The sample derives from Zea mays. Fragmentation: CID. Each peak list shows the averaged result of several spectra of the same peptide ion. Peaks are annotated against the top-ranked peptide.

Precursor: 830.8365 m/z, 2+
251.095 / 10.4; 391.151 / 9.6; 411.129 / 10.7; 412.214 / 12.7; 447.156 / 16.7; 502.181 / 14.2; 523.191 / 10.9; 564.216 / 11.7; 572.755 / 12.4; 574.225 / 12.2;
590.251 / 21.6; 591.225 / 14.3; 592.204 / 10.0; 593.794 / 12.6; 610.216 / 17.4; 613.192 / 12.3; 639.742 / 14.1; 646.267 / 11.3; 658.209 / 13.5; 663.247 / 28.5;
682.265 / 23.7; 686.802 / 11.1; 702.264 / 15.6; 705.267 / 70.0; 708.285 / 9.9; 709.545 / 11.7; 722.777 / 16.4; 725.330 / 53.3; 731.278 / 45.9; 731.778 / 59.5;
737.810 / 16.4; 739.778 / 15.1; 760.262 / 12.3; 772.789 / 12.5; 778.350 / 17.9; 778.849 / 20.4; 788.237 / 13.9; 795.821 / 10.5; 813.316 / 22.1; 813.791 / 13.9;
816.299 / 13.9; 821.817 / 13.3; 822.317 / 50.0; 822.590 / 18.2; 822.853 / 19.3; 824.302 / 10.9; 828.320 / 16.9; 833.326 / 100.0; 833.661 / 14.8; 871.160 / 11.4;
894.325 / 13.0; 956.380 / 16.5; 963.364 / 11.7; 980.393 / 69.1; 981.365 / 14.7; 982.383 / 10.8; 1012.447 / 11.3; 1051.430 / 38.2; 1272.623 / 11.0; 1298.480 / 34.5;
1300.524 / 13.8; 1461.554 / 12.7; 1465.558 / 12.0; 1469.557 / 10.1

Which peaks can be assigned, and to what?
y6 590.251
y7 +D 705.267
y8 +Q 833.326
y9 +F 980.393
y10 +A 1051.430
y12 +SC(+57.02) 1298.480
y13 +Y 1461.554
y13++ 731.278
b5 610.216
b7 +AF 828.320
b8 +Q 956.380
y8-NH3 816.299
y9-NH3 963.364
y13-NH3++ 722.777
b5-H2O 592.204
b6-H2O 663.247
precursor-H2O++ 821.817
precursor-NH3++ 822.317
internal YS 251.095
internal FQD 391.151
internal YSC(+57.02) 411.129
y13++ iso1 731.778

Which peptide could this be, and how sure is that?
  AQYSC(+57.02)AFQDEGDGGR (confidence 99%)

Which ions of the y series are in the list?
y6, y7, y8, y9, y10, y12 and y13.

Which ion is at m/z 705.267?
It is y7 at m/z 705.267: the last 7 residues (DEGDGGR), charge 1+.

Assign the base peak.
The peak at m/z 833.326 comes from y8, that is, the last 8 residues (QDEGDGGR), charge 1+.

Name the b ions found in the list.
b5, b7 and b8.